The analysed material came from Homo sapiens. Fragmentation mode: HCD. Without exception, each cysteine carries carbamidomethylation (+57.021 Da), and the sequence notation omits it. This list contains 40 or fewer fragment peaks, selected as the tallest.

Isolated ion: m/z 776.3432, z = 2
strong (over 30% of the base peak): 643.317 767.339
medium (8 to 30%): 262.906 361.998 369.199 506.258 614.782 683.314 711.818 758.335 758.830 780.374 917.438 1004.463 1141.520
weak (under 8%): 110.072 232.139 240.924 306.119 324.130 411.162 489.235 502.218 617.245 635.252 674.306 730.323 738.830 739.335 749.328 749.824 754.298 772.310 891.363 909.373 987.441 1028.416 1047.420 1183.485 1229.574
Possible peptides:
- EGHSHSHHHHHRG - 99%
Mods: none; Formula: C63H86N30O18; Calculated monoisotopic mass: 1550.6736 Da; Taxon: Homo sapiens; Measured neutral mass: 1550.672 Da; Residues whose order the peaks leave open: none
Ion assignments: 767.339 (parent-H2O 2+), 643.317 (y5), 506.258 (y4), 369.199 (y3), 780.374 (y6), 614.782 (y10 2+), 1004.463 (y8), 711.818 (y12 2+), 917.438 (y7), 683.314 (y11 2+), 1141.520 (y9), 754.298 (b7-H2O), 909.373 (b8), 232.139 (y2), 617.245 (b6-H2O), 674.306 (y11-H2O 2+), 324.130 (b3), 489.235 (y4-NH3), 635.252 (b6), 110.072 (H immonium), 1028.416 (b9-H2O), 772.310 (b7), 411.162 (b4), 891.363 (b8-H2O), 1183.485 (b10), 306.119 (b3-H2O), 730.323 (b12-NH3 2+), 987.441 (y8-NH3), 738.830 (b12 2+)